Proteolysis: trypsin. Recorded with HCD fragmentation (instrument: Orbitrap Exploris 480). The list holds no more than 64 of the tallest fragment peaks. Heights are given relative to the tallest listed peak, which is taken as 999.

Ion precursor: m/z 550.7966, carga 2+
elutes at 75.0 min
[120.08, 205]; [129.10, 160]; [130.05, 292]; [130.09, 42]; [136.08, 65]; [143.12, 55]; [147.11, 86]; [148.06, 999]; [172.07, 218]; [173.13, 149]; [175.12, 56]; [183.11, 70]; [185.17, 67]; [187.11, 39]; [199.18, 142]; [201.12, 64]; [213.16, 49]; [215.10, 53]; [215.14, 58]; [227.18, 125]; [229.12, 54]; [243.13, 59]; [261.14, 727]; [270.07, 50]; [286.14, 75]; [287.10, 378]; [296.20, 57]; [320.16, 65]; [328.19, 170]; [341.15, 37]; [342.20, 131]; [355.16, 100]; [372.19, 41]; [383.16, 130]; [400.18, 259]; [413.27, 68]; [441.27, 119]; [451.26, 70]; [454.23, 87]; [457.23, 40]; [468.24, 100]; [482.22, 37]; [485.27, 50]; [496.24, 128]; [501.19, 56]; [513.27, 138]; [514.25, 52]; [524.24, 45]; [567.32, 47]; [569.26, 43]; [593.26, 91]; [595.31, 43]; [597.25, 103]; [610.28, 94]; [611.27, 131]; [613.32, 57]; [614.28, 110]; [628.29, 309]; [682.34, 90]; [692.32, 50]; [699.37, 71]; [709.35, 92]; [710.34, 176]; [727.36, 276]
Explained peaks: [(148.06, "y1 +E"), (261.14, "y2 +I"), (172.07, "b2 +NG"), (287.10, "b3 +D"), (400.18, "b4 +L"), (513.27, "b5 +L"), (628.29, "b6 +D"), (727.36, "b7 +V"), (130.05, "y1-H2O"), (243.13, "y2-H2O"), (270.07, "b3-NH3"), (383.16, "b4-NH3"), (496.24, "b5-NH3"), (610.28, "b6-H2O"), (611.27, "b6-NH3"), (709.35, "b7-H2O"), (710.34, "b7-NH3"), (372.19, "a4"), (485.27, "a5"), (699.37, "a7"), (185.17, "int. VI-CO"), (187.11, "int. DV-CO"), (199.18, "int. LL-CO"), (201.12, "int. DL-CO"), (213.16, "int. VI"), (215.10, "int. DV"), (227.18, "int. LL"), (229.12, "int. DL"), (286.14, "int. GDL"), (328.19, "int. LDV"), (342.20, "int. DLL"), (441.27, "int. LLDV"), (457.23, "int. DLLD")]
Top hit: NGDLLDVIIE [99%]
Modifications: none | Error: +2.3 ppm | Share of listed intensity explained: 71% | Backbone bonds with an ion: 8 of 9 | Residues the ladder does not order: N1-G2